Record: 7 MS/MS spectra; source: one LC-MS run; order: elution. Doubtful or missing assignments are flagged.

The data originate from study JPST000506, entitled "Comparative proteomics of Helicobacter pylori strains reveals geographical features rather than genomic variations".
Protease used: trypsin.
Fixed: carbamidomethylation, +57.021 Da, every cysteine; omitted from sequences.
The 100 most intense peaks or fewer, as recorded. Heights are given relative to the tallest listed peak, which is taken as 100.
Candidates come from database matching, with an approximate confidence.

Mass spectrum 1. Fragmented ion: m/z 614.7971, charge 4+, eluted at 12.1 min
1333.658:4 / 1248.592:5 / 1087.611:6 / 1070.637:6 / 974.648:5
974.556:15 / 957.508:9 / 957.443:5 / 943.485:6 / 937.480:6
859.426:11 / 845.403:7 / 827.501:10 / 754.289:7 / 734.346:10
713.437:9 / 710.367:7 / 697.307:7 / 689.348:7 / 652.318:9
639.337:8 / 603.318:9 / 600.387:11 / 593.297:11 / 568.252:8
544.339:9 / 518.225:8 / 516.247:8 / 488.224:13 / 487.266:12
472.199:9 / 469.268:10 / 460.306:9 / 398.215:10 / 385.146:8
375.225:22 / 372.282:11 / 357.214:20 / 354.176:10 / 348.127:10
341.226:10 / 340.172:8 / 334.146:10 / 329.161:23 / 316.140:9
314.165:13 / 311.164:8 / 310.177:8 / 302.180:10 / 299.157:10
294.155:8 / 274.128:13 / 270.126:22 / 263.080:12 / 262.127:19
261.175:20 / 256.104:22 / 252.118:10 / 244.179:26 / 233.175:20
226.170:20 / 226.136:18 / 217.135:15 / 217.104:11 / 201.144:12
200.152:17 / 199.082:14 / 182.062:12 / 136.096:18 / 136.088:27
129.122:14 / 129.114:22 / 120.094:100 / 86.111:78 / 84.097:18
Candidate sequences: {"ADM[Oxidation]YTYGFGTDMLFNIIDKPK": "55%", "ADMYTYGFGTDM[Oxidation]LFNIIDKPK": "35%"}
The site of the modification is ambiguous.
Annotation for the first candidate:
mz,ion
600.39,y5+
713.44,y6+
827.50,y7+
974.56,y8+
1087.61,y9+
544.34,y9++
469.27,y4-H2O+
957.51,y8-NH3+
1070.64,y9-NH3+

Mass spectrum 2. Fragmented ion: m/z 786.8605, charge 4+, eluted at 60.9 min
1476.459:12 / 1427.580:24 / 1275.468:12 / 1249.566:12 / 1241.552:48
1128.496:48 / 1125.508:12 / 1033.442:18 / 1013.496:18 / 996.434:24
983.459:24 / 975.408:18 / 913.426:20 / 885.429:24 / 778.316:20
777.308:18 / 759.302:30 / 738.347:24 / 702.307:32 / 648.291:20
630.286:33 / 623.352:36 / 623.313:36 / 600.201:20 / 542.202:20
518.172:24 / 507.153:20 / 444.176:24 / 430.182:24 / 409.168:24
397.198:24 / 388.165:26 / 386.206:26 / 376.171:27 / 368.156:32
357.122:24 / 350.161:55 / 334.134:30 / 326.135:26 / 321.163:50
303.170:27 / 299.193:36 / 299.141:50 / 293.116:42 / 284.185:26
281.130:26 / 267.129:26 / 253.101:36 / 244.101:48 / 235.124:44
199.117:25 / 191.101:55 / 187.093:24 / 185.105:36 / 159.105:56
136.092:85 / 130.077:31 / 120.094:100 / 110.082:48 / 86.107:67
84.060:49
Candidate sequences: {"SPNSFGFVSPHDIGQM[Oxidation]WIDQFDWVYR": "90%"}
Intensity explained: 19%
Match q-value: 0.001
Annotation:
mz,ion
623.31,y4+
738.35,y5+
885.43,y6+
1013.50,y7+
1128.50,y8+
1241.55,y9+
299.14,b3+
321.16,y2-NH3+
996.43,y7-NH3+
281.13,b3-H2O+
368.16,b4-H2O+

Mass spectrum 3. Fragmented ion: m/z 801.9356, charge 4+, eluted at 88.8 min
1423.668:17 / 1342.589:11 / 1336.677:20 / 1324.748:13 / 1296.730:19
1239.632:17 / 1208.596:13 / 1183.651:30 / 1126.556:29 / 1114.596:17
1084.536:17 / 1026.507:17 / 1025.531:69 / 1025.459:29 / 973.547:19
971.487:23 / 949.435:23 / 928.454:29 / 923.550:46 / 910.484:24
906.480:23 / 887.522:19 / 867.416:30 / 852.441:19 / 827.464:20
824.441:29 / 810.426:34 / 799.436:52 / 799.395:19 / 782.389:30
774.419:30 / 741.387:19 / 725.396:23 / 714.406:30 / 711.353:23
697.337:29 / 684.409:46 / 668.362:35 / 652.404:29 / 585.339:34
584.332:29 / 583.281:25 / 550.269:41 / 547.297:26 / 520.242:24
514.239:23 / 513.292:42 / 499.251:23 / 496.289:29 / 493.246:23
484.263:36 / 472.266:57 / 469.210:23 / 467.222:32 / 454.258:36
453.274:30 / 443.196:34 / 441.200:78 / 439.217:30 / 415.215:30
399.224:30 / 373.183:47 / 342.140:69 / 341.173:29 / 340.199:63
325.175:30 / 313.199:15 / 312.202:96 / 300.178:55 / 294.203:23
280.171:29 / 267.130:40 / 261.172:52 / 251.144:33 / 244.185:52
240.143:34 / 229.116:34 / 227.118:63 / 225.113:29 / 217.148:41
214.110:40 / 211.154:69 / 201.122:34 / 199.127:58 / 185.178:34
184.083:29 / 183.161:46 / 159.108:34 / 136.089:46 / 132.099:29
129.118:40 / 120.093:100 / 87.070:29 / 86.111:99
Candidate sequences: {"IVKENPEIIFIWWISPLTPEDVLNNPK": "99%"}
Intensity explained: 22%
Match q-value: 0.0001
Annotation:
mz,ion
472.27,y4+
585.34,y5+
684.41,y6+
799.44,y7+
928.45,y8+
1025.53,y9+
1126.56,y10+
1239.63,y11+
1336.68,y12+
1423.67,y13+
584.33,b5+
810.43,b7+
923.55,b8+
1183.65,b10+
1296.73,b11+
340.20,y3-H2O+
341.17,y3-NH3+
782.39,y7-NH3+
910.48,y8-H2O+
453.27,b4-NH3+
906.48,b8-NH3+

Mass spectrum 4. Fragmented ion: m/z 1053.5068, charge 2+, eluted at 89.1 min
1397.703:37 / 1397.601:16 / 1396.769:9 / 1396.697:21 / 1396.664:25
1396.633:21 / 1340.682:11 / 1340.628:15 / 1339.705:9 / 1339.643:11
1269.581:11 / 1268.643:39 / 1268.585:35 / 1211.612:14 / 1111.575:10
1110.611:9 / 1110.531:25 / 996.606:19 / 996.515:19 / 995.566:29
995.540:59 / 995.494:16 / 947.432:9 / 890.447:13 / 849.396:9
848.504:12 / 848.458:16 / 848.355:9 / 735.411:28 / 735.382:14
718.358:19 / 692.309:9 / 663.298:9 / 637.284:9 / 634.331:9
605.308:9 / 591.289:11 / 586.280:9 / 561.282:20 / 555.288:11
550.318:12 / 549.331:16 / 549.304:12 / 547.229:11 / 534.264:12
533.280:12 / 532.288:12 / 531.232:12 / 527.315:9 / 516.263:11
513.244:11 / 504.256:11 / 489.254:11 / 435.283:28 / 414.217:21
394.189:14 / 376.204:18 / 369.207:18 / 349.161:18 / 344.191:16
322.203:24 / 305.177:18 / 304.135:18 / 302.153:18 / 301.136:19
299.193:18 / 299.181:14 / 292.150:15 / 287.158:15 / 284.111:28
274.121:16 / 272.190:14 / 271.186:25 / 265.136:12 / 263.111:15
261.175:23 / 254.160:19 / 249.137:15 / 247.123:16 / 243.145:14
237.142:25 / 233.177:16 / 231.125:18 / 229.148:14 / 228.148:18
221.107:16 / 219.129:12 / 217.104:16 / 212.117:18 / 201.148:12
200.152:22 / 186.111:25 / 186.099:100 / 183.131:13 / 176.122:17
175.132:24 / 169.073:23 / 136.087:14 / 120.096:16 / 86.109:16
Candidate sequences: {"ANIFTYGAGTDFLWNIFR": "99%"}
Intensity explained: 18%
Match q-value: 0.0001
Annotation:
mz,ion
435.28,y3+
549.30,y4+
735.38,y5+
848.46,y6+
995.54,y7+
1110.61,y8+
1211.61,y9+
1268.64,y10+
1339.71,y11+
1396.70,y12+
299.18,b3+
996.52,b10+
532.29,y4-NH3+
718.36,y5-NH3+
271.19,a3+

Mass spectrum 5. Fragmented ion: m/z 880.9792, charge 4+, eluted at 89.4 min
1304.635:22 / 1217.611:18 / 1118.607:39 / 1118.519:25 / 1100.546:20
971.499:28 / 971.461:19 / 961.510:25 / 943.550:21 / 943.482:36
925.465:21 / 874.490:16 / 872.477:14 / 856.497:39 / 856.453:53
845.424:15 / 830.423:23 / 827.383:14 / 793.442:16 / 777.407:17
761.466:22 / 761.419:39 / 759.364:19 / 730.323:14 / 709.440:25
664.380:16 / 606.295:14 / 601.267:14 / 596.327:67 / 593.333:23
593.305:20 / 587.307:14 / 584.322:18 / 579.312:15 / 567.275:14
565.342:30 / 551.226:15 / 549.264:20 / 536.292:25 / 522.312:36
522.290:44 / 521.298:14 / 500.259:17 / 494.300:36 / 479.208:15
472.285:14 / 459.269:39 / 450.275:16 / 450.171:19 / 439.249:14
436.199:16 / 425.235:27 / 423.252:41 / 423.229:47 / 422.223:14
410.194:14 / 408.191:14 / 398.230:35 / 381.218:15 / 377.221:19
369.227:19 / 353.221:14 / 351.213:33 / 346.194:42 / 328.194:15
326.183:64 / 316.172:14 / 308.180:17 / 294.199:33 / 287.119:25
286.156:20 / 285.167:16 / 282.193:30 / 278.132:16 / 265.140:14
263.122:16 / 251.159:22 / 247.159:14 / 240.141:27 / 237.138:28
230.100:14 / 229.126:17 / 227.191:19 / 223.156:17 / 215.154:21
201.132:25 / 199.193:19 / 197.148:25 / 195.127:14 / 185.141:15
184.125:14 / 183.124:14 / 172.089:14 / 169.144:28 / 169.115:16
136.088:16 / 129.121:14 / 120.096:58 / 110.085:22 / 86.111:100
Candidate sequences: {"LLTYNGDLALVGLPPVEVAPALSVFDFIHLGNR": "90%"}
Intensity explained: 31%
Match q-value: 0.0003
Annotation:
mz,ion
346.19,y3+
459.27,y4+
596.33,y5+
709.44,y6+
237.14,y6+++
856.50,y7+
286.16,y7+++
971.50,y8+
1118.61,y9+
1217.61,y10+
1304.64,y11+
793.44,y14++
777.41,b7+
961.51,b9+
579.31,y5-NH3+
1100.55,y9-H2O+
587.31,b5-H2O+
759.36,b7-H2O+
872.48,b8-H2O+
943.48,b9-H2O+
328.19,int VEV
353.22,int APAL
422.22,int HLGN
423.23,int PPVE
425.24,int PVEV
450.17,int YNGD
522.29,int PPVEV
593.33,int PPVEVA

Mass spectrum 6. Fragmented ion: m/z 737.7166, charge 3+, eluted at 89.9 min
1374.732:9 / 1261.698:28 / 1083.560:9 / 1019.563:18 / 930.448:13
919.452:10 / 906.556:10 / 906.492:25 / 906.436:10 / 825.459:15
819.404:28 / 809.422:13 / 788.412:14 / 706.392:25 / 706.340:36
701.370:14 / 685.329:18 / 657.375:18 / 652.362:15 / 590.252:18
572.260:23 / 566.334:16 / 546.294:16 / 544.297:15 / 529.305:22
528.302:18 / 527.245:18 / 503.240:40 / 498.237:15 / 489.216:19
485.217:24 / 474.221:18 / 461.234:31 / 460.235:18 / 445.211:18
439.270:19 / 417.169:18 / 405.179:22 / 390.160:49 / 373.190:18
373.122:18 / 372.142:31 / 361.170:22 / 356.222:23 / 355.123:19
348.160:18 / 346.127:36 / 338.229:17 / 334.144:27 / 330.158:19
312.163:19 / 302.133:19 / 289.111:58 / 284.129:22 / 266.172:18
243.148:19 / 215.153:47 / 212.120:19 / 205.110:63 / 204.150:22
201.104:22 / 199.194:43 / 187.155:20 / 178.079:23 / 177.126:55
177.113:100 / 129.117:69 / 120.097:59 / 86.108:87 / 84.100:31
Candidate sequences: {"GFEAMSTLIELLSLCQTLKG": "90%"}
Intensity explained: 11%
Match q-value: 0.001
Annotation:
mz,ion
706.34,y6+
906.49,y8+
1019.56,y9+
1261.70,y11+
1374.73,y12+
334.14,b3+
405.18,b4+
528.30,y5-H2O+
529.31,y5-NH3+

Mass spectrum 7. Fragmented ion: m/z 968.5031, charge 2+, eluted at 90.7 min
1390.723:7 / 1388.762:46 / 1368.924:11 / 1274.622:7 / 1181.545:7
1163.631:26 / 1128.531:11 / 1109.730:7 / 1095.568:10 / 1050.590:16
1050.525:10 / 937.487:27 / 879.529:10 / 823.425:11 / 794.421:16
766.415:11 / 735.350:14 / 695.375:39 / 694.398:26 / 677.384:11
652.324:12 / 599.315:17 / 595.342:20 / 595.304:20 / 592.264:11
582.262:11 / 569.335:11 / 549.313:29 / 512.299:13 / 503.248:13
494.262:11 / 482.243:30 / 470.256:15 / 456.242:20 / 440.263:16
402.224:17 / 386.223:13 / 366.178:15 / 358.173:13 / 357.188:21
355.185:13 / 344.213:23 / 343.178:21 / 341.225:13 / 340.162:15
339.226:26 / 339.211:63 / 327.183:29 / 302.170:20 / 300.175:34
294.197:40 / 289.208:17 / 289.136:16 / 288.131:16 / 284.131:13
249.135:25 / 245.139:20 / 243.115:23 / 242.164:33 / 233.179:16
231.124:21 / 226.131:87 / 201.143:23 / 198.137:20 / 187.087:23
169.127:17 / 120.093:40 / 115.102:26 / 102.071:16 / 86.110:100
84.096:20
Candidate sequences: {"ADLFTPQLINEVIGMFK": "90%"}
Intensity explained: 15%
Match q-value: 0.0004
Annotation:
mz,ion
482.24,y4+
595.34,y5+
694.40,y6+
823.43,y7+
937.49,y8+
1050.59,y9+
1163.63,y10+
1388.76,y12+
677.38,y6-NH3+
1095.57,b10-H2O+